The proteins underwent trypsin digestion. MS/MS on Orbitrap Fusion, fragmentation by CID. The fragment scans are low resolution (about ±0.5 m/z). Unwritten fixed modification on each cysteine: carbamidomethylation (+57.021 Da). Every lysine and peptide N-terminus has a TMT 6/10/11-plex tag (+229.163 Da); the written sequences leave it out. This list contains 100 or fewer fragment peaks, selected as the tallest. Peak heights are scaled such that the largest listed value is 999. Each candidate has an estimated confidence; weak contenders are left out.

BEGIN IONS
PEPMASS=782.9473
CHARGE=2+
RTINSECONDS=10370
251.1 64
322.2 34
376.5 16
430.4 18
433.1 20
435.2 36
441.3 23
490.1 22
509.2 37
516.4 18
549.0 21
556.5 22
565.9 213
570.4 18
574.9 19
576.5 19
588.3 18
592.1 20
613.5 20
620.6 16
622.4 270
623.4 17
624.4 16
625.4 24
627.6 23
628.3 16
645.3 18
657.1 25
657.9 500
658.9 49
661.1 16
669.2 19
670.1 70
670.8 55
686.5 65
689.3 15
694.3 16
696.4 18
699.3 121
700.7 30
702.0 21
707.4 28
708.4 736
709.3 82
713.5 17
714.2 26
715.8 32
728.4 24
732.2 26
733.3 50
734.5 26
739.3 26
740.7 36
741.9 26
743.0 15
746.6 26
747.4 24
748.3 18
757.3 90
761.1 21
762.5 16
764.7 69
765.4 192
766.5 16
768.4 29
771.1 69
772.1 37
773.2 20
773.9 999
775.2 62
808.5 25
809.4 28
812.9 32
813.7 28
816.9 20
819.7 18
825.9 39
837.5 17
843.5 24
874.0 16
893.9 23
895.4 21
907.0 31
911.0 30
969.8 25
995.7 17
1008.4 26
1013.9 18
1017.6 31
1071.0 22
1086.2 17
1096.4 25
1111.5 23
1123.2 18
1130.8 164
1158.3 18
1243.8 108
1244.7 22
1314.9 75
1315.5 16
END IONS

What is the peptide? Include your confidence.
1. VLEVSPYIIATM	high, 99%

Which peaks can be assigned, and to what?
251.1 is y2 +TM | 322.2 is y3 +A | 435.2 is y4 +I | 808.5 is y7 +PYI | 895.4 is y8 +S | 757.3 is b5 | 1017.6 is b7 +PY | 1130.8 is b8 +I | 1243.8 is b9 +I | 1314.9 is b10 +A | 739.3 is b5-H2O | 773.9 is precursor-H2O++ | 1244.7 is b9 13C

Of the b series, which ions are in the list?
b5, b7, b8, b9 and b10.